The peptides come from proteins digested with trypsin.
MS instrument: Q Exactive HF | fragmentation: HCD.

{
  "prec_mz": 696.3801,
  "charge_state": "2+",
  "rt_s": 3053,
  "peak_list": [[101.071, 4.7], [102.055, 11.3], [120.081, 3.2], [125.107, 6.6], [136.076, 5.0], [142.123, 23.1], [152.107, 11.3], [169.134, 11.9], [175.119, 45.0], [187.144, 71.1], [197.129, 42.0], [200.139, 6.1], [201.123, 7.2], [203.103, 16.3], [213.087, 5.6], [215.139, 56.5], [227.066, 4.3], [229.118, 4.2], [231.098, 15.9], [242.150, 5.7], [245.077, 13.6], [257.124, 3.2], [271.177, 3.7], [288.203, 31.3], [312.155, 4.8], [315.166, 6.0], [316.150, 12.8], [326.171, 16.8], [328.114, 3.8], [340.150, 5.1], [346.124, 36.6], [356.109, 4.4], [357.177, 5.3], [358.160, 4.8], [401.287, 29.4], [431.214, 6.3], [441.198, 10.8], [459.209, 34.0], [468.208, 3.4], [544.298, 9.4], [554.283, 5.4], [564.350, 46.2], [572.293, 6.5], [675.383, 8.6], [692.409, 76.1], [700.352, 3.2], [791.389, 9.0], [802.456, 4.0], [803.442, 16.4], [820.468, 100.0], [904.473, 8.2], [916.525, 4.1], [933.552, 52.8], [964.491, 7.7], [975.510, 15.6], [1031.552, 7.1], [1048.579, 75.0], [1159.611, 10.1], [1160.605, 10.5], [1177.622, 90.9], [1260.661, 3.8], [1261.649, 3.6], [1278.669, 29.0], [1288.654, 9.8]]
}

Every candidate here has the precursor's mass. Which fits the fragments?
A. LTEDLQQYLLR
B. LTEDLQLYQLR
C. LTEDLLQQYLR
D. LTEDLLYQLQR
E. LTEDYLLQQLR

A fits best. Looking at matched b and y ions, we get 14 for A, 12 for B, 10 for C, 9 for D and 8 for E.

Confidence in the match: 0.99
Ion assignments: y6 at 820.468, y9 at 1177.622, y5 at 692.409, y8 at 1048.579, a2 at 187.144, b2 at 215.139, y7 at 933.552, y4 at 564.350, y1 at 175.119, b2-18 at 197.129, TED internal at 346.124, b4 at 459.209, y2 at 288.203, y3 at 401.287, y10 at 1278.669, b3-18 at 326.171, y6-17 at 803.442, TE-28 internal at 203.103, TE internal at 231.098, ED internal at 245.077, immonium E at 102.055, b4-18 at 441.198, y9-17 at 1160.605, y9-18 at 1159.611, a5 at 544.298, y5-17 at 675.383, DL-28 internal at 201.123, y8-17 at 1031.552, b5 at 572.293, a4 at 431.214, LQ internal at 242.150, TE-18 internal at 213.087, b5-18 at 554.283, DLQ internal at 357.177, EDL-18 internal at 340.150, immonium Y at 136.076, EDL internal at 358.160, immonium Q at 101.071, ED-18 internal at 227.066, DL internal at 229.118, y7-17 at 916.525, TED-18 internal at 328.114, y10-18 at 1260.661, y2-17 at 271.177, y10-17 at 1261.649, b6 at 700.352, QQ internal at 257.124